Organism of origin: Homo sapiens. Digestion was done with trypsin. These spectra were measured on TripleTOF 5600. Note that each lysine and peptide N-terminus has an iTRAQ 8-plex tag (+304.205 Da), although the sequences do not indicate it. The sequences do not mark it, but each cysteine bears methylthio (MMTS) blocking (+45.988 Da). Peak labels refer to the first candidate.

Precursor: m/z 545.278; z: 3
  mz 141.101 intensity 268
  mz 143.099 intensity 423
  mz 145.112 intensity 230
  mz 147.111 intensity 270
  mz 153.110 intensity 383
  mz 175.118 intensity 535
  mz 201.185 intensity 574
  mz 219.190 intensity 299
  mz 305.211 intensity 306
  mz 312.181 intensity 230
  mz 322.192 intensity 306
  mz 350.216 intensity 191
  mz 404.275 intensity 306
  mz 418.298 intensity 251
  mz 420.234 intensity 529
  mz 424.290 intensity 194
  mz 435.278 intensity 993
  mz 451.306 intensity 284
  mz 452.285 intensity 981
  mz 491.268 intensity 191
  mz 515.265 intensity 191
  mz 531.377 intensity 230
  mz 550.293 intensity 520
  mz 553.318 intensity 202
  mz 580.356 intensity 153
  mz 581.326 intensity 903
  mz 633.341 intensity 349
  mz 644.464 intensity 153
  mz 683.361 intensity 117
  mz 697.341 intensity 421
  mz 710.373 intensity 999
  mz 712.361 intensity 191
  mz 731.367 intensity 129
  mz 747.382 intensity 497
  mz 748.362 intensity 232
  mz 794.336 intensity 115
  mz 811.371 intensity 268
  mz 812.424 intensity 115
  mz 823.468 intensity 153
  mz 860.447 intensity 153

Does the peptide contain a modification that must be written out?
Yes, oxidation on M6.

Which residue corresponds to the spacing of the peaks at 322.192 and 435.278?
The match is leucine or isoleucine (L/I): gap 113.086, residue mass 113.084.

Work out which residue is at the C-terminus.
Arginine, i.e. R.

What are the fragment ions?
* 175.118 = y1 +R
* 322.192 = y2 +F
* 435.278 = y3 +L
* 550.293 = y4 +D
* 697.341 = y5 +M(+15.99)
* 811.371 = y6 +N
* 452.285 = b1 +F
* 581.326 = b2 +E
* 710.373 = b3 +E
* 823.468 = b4 +L
* 633.341 = y5-CH4SO
* 747.382 = y6-CH4SO
* 794.336 = y6-NH3
* 424.290 = a1
* 553.318 = a2

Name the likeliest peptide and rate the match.
#1 FEELNM(+15.99)DLFR | confident

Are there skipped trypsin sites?
None were missed.

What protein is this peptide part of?
Endoplasmic reticulum chaperone BiP (HSPA5, P11021), residues 327 to 336.

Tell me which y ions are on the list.
y1, y2, y3, y4, y5 and y6.